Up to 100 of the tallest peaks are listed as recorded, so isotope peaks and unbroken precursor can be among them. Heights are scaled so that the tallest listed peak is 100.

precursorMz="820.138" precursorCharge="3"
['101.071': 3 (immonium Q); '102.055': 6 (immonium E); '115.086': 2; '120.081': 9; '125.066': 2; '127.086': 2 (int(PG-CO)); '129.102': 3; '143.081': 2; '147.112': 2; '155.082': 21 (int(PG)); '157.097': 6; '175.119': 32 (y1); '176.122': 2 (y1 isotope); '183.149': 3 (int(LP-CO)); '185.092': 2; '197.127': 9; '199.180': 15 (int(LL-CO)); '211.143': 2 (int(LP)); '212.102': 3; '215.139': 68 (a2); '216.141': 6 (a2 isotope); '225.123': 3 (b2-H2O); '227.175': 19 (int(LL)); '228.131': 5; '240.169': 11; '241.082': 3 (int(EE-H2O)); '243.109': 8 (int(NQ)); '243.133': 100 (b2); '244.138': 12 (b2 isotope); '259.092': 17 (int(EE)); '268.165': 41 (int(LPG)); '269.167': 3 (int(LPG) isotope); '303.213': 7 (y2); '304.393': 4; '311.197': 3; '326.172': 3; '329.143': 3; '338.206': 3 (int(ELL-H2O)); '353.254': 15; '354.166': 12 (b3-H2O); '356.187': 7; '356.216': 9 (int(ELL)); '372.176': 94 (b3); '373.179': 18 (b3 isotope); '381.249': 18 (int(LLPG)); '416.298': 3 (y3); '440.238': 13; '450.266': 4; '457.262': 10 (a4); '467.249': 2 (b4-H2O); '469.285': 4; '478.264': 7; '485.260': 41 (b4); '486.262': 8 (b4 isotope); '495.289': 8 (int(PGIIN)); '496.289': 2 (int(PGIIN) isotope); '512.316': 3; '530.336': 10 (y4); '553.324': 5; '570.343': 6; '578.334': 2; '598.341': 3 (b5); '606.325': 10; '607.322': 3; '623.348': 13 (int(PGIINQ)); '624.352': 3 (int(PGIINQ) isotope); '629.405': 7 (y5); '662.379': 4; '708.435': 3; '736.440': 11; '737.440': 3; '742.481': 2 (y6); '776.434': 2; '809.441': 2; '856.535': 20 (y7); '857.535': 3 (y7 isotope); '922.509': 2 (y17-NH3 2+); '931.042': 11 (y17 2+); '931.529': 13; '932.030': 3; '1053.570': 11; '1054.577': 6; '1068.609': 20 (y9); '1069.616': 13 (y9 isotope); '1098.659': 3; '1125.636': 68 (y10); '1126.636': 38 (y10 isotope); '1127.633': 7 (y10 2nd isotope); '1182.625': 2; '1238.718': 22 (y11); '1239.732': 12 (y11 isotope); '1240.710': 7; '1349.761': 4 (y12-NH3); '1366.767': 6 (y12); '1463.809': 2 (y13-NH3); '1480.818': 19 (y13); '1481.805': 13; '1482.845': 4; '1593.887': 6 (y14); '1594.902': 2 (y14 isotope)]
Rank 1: LEELLPGIINQLGPDNLVNLKR
Conf.: near certain
PTMs: none; Chemical formula: C110H188N30O33; Theoretical neutral mass: 2457.3955 Da; Explained intensity: 79%; Bonds covered: 17 of 21; Protein match: Nascent polypeptide-associated complex subunit beta (PCOR1329_LOCUS74879, A0ABN9XA52); Measured neutral mass: 2457.392 Da; Order taken from the database: L1-E2, P6-I8, P14-D15

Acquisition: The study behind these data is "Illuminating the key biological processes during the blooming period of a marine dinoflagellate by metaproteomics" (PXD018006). Source species: Prorocentrum donghaiense. Experimental condition: material: cells (field phytoplankton); setting: coastal sea, dinoflagellate bloom area; extract: tryptic peptides, high-pH reversed-phase fraction. The digestion used trypsin. For these measurements the instrument was Q Exactive HF and fragmentation was done by HCD.